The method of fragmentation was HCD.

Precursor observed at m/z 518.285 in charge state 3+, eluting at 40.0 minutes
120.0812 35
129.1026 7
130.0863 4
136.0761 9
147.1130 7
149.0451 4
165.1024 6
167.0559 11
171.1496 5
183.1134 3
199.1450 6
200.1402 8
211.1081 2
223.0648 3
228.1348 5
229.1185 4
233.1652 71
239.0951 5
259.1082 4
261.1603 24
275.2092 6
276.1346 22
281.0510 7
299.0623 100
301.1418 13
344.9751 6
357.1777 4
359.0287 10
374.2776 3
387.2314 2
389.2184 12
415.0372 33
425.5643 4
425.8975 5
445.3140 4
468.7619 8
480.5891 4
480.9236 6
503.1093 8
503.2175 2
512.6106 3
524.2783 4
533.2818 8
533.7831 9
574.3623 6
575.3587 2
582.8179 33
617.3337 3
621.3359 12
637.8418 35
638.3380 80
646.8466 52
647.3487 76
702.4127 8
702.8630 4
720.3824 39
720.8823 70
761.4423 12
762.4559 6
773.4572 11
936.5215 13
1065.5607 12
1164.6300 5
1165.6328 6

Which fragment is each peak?
147.1130,y1
275.2092,y2
374.2776,y3
445.3140,y4
574.3623,y5
702.4127,y6
773.4572,y7
387.2314,y7^2
936.5215,y8
468.7619,y8^2
1065.5607,y9
533.2818,y9^2
1164.6300,y10
582.8179,y10^2
646.8466,y11^2
720.3824,y12^2
480.5891,y12^3
261.1603,b2
389.2184,b3
617.3337,b5
129.1026,y1-18
130.0863,y1-17
524.2783,y9-18^2
637.8418,y11-18^2
638.3380,y11-17^2
233.1652,a2
512.6106,parent-17^3
200.1402,internal QV-28
211.1081,internal VE-18
228.1348,internal QV
229.1185,internal VE
276.1346,internal FQ
357.1777,internal QVE
120.0812,Imm-F
136.0761,Imm-Y
480.9236,y12^3 M+1
533.7831,y9^2 M+1
647.3487,y11^2 M+1
1165.6328,y10 M+1

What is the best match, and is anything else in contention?
LFQVEYAQEAVKK
ID confidence: very high